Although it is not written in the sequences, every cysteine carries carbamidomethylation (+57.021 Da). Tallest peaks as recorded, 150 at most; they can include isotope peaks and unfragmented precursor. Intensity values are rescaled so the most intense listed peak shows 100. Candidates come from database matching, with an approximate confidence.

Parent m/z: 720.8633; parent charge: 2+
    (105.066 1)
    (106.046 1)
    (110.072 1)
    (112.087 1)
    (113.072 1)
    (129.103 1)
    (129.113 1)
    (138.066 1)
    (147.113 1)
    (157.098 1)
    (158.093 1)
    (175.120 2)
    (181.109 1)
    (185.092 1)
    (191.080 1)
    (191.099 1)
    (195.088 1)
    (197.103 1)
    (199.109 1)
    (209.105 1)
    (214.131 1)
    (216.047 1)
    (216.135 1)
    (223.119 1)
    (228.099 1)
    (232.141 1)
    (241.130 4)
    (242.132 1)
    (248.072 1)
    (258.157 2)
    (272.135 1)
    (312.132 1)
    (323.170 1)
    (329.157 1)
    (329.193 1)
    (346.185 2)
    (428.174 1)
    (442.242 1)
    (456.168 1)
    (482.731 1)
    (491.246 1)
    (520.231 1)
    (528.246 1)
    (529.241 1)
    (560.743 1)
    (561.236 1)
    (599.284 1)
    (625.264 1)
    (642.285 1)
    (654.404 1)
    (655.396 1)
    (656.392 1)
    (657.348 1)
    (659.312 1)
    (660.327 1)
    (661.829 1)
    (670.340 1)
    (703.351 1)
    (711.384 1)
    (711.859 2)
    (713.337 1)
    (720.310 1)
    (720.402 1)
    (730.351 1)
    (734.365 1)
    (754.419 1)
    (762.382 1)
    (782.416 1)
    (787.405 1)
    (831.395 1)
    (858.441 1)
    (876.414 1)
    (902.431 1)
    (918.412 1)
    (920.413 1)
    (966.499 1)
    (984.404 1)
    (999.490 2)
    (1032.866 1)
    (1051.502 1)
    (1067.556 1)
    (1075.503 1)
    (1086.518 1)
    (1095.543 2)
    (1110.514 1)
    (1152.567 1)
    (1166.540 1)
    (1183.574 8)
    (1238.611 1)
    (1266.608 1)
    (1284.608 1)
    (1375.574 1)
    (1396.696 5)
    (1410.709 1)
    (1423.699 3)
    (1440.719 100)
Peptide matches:
1) TRPSPATAPSEGNR | 90%
Modified residues: none
Bonds covered: 12 of 13
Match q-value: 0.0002
Source protein: Malyl-CoA lyase (mcl1, A0ABY3Z085)
Taxon: Streptomyces rimosus
Observed mass: 1439.712 Da
Residues the ladder does not order: P9-S10
Fragment annotation:
mz,ion
175.120,y(1)
346.185,y(3)
659.312,y(6)
730.351,y(7)
831.395,y(8)
902.431,y(9)
999.490,y(10)
1086.518,y(11)
1183.574,y(12)
670.340,y(13) 2+
258.157,b(2)
442.242,b(4)
711.384,b(7)
782.416,b(8)
966.499,b(10)
1095.543,b(11)
1152.567,b(12)
1266.608,b(13)
158.093,y(1)-NH3
272.135,y(2)-NH3
329.157,y(3)-NH3
642.285,y(6)-NH3
491.246,y(10)-H2O 2+
1166.540,y(12)-NH3
661.829,y(13)-NH3 2+
241.130,b(2)-NH3
754.419,a(8)
1067.556,a(11)
1238.611,a(13)
711.859,prec-H2O 2+
1440.719,prec
112.087,R-NH3 immonium
129.113,R immonium
242.132,b(2)-NH3 isotope

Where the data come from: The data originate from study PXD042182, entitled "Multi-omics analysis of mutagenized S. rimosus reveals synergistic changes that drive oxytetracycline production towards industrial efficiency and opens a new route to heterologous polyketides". Biological source: Streptomyces rimosus subsp. rimosus. Conditions of this sample: material: cells. Protein digestion was performed with trypsin. Recorded on Q Exactive HF. The peak lists were processed by MaxQuant, which moves fragments of known charge to their 1+ m/z.